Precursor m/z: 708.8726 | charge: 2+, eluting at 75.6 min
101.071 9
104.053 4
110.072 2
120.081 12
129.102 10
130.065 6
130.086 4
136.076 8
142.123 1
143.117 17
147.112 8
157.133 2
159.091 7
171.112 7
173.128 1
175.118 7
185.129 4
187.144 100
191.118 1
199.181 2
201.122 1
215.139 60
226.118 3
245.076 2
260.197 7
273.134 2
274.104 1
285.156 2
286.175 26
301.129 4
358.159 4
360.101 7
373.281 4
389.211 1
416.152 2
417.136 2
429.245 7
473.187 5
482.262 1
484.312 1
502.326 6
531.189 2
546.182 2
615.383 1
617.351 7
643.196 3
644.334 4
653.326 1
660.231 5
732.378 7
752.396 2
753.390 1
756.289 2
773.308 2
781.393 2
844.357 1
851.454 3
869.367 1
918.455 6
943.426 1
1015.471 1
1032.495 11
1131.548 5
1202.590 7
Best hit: TLAVNWDDELIK
Assignment confidence: secure, 99%
PTMs: none; Molecular formula: C64H101N15O21; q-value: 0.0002; Precursor neutral mass: 1415.731 Da; Residues the ladder does not order: T1-L2
Explained peaks: 187.144 [a2] | 215.139 [b2] | 286.175 [b3] | 143.117 [int AV-CO] | 1032.495 [y8] | 129.102 [y1-H2O] | 147.112 [y1] | 1202.590 [y10] | 171.112 [int AV] | 732.378 [y6] | 617.351 [y5] | 159.091 [imm. W] | 260.197 [y2] | 360.101 [int DDE] | 502.326 [y4] | 918.455 [y7] | 473.187 [int DDEL] | 358.159 [int DEL] | 301.129 [int NW] | 130.086 [y1-NH3] | 373.281 [y3] | 185.129 [int LA] | 273.134 [int NW-CO] | 285.156 [int AVN] | 546.182 [int WDDE] | 157.133 [int LA-CO] | 245.076 [int DE] | 417.136 [int WDD] | 482.262 [b5-NH3] | 1015.471 [y8-NH3] | 484.312 [y4-H2O]

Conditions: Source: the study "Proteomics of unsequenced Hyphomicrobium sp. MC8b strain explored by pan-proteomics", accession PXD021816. Biological source: Hyphomicrobium sp. MC8b. Sample details: strain: MC8b; material: cells; medium: mineral minimal medium; time: exponential phase; genome: PRJEB40967. Enzymatic digestion was performed using trypsin. Acquisition was done on Q Exactive HF.